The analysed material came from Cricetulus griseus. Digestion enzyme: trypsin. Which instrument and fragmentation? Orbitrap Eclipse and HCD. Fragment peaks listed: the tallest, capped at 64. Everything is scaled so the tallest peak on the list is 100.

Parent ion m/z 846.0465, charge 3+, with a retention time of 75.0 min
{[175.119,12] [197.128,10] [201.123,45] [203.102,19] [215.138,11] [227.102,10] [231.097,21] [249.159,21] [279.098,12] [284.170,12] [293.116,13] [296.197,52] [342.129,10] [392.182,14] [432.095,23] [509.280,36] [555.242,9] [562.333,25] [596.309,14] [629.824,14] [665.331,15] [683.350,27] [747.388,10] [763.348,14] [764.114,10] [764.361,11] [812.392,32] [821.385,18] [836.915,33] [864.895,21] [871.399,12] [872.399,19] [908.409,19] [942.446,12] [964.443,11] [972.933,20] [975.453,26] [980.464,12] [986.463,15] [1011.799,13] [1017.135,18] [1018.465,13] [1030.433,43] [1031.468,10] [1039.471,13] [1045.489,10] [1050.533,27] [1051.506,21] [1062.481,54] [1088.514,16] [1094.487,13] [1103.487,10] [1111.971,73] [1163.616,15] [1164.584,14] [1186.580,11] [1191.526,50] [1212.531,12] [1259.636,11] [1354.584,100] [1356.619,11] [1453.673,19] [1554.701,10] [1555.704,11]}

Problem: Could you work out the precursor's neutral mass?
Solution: Evaluating 3 × (m/z − 1.00728) gives 2535.118 Da.

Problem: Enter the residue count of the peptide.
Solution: Length: 22 residues.

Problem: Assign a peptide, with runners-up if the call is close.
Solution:
- LSIYDESSSTVYESYESSPQHK, firm, 99%

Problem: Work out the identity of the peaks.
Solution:
mz,ion
1354.584,y11
1111.971,y19++
1062.481,y9
296.197,b3-H2O
1191.526,y10
201.123,b2
1030.433,y18++
509.280,y4
812.392,y7
683.350,y6
975.453,y8
864.895,y15++
972.933,y17++
908.409,y16++
1453.673,y12
821.385,y14++
665.331,y6-H2O
392.182,IYD internal
596.309,y5
284.170,y2
279.098,YD internal
1555.704,y13 isotope
964.443,b9-H2O
1554.701,y13

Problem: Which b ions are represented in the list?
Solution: b2.